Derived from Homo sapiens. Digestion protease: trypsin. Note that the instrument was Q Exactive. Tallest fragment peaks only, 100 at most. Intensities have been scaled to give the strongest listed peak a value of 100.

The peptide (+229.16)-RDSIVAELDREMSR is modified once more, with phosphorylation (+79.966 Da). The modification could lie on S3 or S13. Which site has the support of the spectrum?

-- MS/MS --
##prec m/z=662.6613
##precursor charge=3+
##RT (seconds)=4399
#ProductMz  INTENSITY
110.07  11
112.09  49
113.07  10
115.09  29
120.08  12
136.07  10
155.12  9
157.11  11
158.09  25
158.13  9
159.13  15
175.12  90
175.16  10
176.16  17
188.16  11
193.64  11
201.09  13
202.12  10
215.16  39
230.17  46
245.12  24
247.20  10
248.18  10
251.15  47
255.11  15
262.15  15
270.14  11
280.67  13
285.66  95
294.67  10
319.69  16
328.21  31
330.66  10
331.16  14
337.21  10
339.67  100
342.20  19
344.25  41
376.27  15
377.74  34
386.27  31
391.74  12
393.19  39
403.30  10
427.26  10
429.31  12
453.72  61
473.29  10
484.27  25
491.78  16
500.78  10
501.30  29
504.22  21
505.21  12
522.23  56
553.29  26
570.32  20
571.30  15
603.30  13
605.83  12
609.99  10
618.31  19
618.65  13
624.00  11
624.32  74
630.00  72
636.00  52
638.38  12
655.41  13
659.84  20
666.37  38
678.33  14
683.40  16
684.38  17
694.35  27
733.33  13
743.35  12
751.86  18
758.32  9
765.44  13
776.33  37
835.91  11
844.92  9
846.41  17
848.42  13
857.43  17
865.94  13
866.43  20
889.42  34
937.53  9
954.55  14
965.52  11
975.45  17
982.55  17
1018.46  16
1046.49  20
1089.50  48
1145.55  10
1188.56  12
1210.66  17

y5(2+) at 339.67, y7(2+) at 453.72 and y4 at 522.23 will fit S3 but will not fit S13. The modification resides on S3; written in full, (+229.16)-RDS(+79.97)IVAELDREMSR.

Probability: 0.99
Peaks accounted for: 175.12 [y1] | 262.15 [y2] | 393.19 [y3] | 522.23 [y4] | 678.33 [y5] | 339.67 [y5(2+)] | 453.72 [y7(2+)] | 603.30 [y10(2+)] | 659.84 [y11(2+)] | 386.27 [b1] | 193.64 [b1(2+)] | 501.30 [b2] | 251.15 [b2(2+)] | 157.11 [y1-H2O] | 158.09 [y1-NH3] | 245.12 [y2-NH3] | 504.22 [y4-H2O] | 505.21 [y4-NH3] | 330.66 [y5-H2O(2+)] | 331.16 [y5-NH3(2+)] | 776.33 [y6-NH3] | 889.42 [y7-NH3] | 1018.46 [y8-NH3] | 1089.50 [y9-NH3] | 1188.56 [y10-NH3] | 694.35 [y12-H3PO4(2+)] | 751.86 [y13-H3PO4(2+)] | 484.27 [b2-NH3] | 570.32 [b3-H3PO4] | 285.66 [b3-H3PO4(2+)] | 683.40 [b4-H3PO4] | 342.20 [b4-H3PO4(2+)] | 391.74 [b5-H3PO4(2+)] | 427.26 [b6-H3PO4(2+)] | 982.55 [b7-H3PO4] | 491.78 [b7-H3PO4(2+)] | 1210.66 [b9-H3PO4] | 605.83 [b9-H3PO4(2+)] | 630.00 [precursor-H3PO4(3+)] | 201.09 [internal AE] | 112.09 [immonium R-NH3] | 230.17 [tag ion]